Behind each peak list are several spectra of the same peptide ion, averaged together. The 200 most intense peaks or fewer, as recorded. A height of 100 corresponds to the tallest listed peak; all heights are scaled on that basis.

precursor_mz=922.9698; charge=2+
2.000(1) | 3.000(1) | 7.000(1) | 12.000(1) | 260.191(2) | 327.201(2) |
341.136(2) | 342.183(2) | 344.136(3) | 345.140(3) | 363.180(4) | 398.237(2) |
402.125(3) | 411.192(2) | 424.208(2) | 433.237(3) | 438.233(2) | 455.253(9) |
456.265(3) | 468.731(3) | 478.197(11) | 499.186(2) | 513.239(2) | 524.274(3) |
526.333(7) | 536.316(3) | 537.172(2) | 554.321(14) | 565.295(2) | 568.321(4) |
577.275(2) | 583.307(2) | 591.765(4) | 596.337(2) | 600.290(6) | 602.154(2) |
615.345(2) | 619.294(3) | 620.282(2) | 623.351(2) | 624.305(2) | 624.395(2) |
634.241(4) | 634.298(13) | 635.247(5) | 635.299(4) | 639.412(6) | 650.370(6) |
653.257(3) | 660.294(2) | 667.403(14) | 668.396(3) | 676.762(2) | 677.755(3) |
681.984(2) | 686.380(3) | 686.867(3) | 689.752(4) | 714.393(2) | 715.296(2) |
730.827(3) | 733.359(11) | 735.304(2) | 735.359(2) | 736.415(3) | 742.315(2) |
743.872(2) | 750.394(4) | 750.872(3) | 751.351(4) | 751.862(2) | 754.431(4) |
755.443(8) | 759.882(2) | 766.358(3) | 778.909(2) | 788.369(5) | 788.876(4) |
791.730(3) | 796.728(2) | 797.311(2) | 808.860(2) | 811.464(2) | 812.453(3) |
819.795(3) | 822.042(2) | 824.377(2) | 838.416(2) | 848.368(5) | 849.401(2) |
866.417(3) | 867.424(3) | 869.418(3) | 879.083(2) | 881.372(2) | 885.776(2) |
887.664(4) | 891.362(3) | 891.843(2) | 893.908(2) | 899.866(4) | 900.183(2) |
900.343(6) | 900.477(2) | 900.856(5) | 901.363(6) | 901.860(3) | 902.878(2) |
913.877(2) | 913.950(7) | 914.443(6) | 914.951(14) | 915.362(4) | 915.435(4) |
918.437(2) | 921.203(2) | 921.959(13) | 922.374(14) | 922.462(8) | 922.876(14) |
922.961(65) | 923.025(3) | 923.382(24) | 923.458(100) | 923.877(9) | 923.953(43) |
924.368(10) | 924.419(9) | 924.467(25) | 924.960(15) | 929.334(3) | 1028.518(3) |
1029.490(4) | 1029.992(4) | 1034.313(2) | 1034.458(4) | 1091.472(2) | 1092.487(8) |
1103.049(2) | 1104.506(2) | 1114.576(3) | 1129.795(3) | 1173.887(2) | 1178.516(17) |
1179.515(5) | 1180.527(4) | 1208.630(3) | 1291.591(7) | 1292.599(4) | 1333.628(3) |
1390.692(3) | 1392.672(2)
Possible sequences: {"LGVGQVISGWDVGVN[Deamidated]GMR": "high, 99%"}
Modified residues: deamidation on N15
Elemental formula: C80H129N23O25S
Monoisotopic mass: 1843.9251 Da
Explained intensity: 52%
Residues whose order the peaks leave open: G2-V3, G16-R18
Peak assignments: 327.201 [b4], 363.180 [y3], 398.237 [internal GQVI], 438.233 [b5-NH3], 455.253 [b5], 478.197 [y4], 526.333 [a6], 536.316 [b6-H2O], 554.321 [b6], 577.275 [y5], 634.298 [y6], 635.299 [y6 13C], 639.412 [a7], 650.370 [b7-NH3], 667.403 [b7], 668.396 [b7 13C], 733.359 [y7], 736.415 [b8-H2O], 750.872 [y14-H2O^2], 751.351 [y14-NH3^2], 751.862 [y14-NH3^2 13C], 754.431 [b8], 759.882 [y14^2], 788.369 [y15^2], 788.876 [y15^2 13C], 811.464 [b9], 848.368 [y8], 866.417 [y17^2], 913.950 [precursor-H2O^2], 914.443 [precursor-H2O^2 13C], 922.961 [precursor^2], 923.458 [precursor^2 13C], 923.953 [precursor^2 13C2], 924.467 [precursor^2 13C3], 1034.458 [y9], 1091.472 [y10], 1178.516 [y11], 1179.515 [y11 13C], 1180.527 [y11 13C2], 1291.591 [y12], 1292.599 [y12 13C], 1390.692 [y13]

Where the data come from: Sample species: Zea mays. Fragmentation was carried out by CID.